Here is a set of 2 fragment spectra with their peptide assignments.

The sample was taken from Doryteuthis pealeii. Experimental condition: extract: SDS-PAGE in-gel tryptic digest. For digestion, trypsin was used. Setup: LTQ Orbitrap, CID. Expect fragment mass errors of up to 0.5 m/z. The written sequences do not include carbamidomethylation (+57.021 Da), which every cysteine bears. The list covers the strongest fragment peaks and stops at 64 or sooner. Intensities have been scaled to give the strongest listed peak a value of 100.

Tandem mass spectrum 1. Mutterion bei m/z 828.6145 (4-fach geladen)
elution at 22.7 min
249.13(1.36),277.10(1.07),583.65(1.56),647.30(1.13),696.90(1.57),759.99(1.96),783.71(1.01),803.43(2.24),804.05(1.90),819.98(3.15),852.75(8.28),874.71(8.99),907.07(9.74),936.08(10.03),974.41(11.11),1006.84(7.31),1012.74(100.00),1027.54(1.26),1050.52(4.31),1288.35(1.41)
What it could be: {"YLDDSYFMNYHDPPVIVHSHYNDQEGR": "very likely, 90%"}
Mods: none; Elemental formula: C148H203N39O47S; Precursor error: -3.8 ppm; Explained intensity: 87%; Bonds covered: 7 of 26; Order not fixed by the main ion series: D4-S5, M8-D12, P13-R27
Interpreted peaks: b2 at 277.10, y20^3+ at 803.43, y21^3+ at 852.75, y15^2+ at 874.71, y22^3+ at 907.07, y23^3+ or b23-H2O^3+ at 936.08, y24^3+ at 974.41, y25^3+ at 1012.74, y26^3+ at 1050.52

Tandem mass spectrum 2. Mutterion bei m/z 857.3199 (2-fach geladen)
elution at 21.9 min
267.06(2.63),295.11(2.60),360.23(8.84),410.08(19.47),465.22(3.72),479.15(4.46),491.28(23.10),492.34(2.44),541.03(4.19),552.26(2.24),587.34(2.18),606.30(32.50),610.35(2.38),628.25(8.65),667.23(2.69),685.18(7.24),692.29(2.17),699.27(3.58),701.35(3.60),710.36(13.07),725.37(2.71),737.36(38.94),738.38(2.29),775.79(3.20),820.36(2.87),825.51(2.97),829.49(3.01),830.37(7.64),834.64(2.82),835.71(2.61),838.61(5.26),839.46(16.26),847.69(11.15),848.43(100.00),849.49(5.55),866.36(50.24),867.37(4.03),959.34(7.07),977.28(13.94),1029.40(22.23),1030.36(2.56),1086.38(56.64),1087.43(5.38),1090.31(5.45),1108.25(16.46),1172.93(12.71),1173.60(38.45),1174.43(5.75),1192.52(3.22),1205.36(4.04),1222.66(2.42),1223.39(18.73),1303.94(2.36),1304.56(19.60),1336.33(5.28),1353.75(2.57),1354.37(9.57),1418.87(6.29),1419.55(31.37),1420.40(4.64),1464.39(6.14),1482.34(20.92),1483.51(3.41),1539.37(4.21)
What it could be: {"YMDMSGYQ[Deamidated]MDMQGR": "near certain, 99%"}
Mods: deamidation on Q8; Elemental formula: C69H104N18O25S4; Precursor error: -2.9 ppm; Explained intensity: 84%; Bonds covered: 12 of 13; Order not fixed by the main ion series: G13-R14
Interpreted peaks: a2 at 267.06, b2 at 295.11, y3 at 360.23, b3 at 410.08, y4 at 491.28, y4 13C at 492.34, y10^2+ at 587.34, y5 at 606.30, b5-H2O at 610.35, b5 at 628.25, b6-H2O at 667.23, b6 at 685.18, y12^2+ at 710.36, y6 at 737.36, y6 13C at 738.38, y13^2+ at 775.79, a7 at 820.36, b7-H2O at 830.37, parent-H2O^2+ at 848.43, y7 at 866.36, y7 13C at 867.37, b8-H2O at 959.34, b8 at 977.28, y8 at 1029.40, y8 13C at 1030.36, y9 at 1086.38, y9 13C at 1087.43, b9-H2O at 1090.31, b9 at 1108.25, y10 at 1173.60, y10 13C at 1174.43, b10-H2O at 1205.36, b10 at 1223.39, y11 at 1304.56, b11 at 1354.37, y12 at 1419.55, y12 13C at 1420.40, b12 at 1482.34, b12 13C at 1483.51